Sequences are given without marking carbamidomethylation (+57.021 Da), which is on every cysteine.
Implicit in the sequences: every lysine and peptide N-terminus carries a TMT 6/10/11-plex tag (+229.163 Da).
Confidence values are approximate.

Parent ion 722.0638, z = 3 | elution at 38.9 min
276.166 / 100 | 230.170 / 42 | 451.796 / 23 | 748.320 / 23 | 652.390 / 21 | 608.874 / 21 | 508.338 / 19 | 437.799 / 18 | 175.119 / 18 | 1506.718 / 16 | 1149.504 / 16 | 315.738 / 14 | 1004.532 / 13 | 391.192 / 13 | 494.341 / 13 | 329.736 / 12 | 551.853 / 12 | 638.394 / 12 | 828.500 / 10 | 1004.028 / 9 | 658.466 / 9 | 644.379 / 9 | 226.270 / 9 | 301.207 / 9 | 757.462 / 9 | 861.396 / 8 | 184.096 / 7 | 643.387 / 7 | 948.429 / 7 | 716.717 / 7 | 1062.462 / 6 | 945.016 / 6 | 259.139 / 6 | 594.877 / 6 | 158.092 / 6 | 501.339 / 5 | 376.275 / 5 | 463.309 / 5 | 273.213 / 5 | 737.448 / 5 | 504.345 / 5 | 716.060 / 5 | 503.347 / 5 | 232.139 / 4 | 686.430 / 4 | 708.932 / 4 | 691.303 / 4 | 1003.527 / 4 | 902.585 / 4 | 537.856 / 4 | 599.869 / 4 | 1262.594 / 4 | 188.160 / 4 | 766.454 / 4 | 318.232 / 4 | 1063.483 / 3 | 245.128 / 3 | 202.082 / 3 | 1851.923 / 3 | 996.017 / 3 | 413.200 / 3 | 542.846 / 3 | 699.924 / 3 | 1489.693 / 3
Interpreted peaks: y2+ (276.166); tag ion (230.170); b4++ (451.796); y7+ (748.320); b8++ (652.390); b7++ (608.874); b5++ (508.338); y1+ (175.119); y14+ (1506.718); y11+ (1149.504); y3+ (391.192); b2++ (329.736); b6++ (551.853); b2+ (658.466); b1+ (301.207); y8+ (861.396); b8-H2O++ (643.387); y9+ (948.429); b14++ (945.016); y2-NH3+ (259.139); y1-NH3+ (158.092); a1+ (273.213); b10++ (737.448); precursor-H2O+++ (716.060); b9++ (708.932); y6+ (691.303); b4+ (902.585); b7-H2O++ (599.869); y12+ (1262.594); internal-PF (245.128); internal-SN (202.082); b6-H2O++ (542.846); b9-H2O++ (699.924); y14-NH3+ (1489.693)
Call: AKPFLSNSLGGQDDTR [99%]
PTMs: only the fixed ones
Elemental formula: C88[13C]8H156N24[15N]2O30
Calculated monoisotopic mass: 2163.1690 Da
Share of listed intensity explained: 68%
Bond coverage: 12 of 15
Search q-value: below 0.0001
Neutral mass: 2163.170 Da
Residues the ladder does not order: P3-F4, G11-D13

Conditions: Sample from Homo sapiens. Sample conditions: strain: SaOS-2; material: osteosarcoma cells; tmt mix: MST4 overexpression and empty vector control, three replicates each. For digestion, trypsin was used. The peptide ions were fragmented by HCD; the mass spectrometer was Orbitrap Fusion.